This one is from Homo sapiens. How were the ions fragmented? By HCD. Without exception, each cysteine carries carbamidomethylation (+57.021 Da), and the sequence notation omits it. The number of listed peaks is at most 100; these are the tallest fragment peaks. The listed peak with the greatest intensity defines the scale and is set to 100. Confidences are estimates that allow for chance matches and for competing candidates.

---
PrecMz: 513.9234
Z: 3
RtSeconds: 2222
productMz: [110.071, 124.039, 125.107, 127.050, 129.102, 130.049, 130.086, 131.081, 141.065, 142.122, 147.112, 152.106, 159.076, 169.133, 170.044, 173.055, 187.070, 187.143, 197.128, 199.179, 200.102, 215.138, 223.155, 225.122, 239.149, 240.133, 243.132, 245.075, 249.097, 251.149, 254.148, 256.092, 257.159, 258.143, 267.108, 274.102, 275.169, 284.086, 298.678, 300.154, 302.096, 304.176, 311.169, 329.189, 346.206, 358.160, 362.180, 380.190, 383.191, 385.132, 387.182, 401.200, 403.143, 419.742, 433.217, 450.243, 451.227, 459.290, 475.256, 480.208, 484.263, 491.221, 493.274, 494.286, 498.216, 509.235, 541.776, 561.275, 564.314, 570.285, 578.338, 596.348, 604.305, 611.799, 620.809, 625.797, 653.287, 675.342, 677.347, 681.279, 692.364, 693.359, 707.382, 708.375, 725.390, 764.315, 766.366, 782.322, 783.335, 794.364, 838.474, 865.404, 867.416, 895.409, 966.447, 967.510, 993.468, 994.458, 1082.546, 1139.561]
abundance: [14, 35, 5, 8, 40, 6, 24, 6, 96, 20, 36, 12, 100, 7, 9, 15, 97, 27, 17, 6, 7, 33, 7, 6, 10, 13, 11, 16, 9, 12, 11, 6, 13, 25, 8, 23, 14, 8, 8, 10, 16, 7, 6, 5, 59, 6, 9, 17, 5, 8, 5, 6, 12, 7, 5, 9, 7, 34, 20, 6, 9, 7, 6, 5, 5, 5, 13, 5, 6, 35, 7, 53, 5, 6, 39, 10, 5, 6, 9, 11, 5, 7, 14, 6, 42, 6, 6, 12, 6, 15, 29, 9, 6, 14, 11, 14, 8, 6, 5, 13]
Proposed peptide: GELTGDELEHIAQK
Confidence: almost certain, 99%
Chemical formula: C65H106N18O25 | Theoretical neutral mass: 1538.7577 Da | Explained intensity: 70% | Organism: Homo sapiens | Observed mass: 1538.748 Da
Labelled peaks: 110.071 is H immonium | 129.102 is y1-H2O | 130.086 is y1-NH3 | 147.112 is y1 | 159.076 is a2 | 173.055 is internal-GD | 187.070 is b2 | 187.143 is internal-LT-CO | 197.128 is internal-LT-H2O | 200.102 is internal-AQ | 215.138 is internal-LT | 223.155 is internal-HI-CO | 225.122 is internal-EL-H2O | 243.132 is internal-EL | 245.075 is internal-DE | 249.097 is internal-EH-H2O | 251.149 is internal-HI | 256.092 is internal-TGD-H2O | 257.159 is y2-H2O | 258.143 is y2-NH3 | 267.108 is internal-EH | 274.102 is internal-TGD | 275.169 is y2 | 284.086 is internal-GDE-H2O | 298.678 is y5 2+ | 300.154 is b3 | 302.096 is internal-GDE | 346.206 is y3 | 358.160 is internal-DEL | 362.180 is internal-LEH-H2O | 380.190 is internal-LEH | 383.191 is b4-H2O | 387.182 is internal-LTGD | 401.200 is b4 | 403.143 is internal-TGDE | 419.742 is y7 2+ | 450.243 is internal-HIAQ | 451.227 is internal-EHIA | 459.290 is y4 | 475.256 is y8-H2O 2+ | 484.263 is y8 2+ | 493.274 is internal-LEHI | 509.235 is internal-ELEH | 541.776 is y9 2+ | 561.275 is y10-H2O 2+ | 570.285 is y10 2+ | 596.348 is y5 | 611.799 is y11-H2O 2+ | 620.809 is y11 2+ | 677.347 is y12 2+ | 707.382 is y6-H2O | 725.390 is y6 | 838.474 is y7 | 967.510 is y8 | 1082.546 is y9 | 1139.561 is y10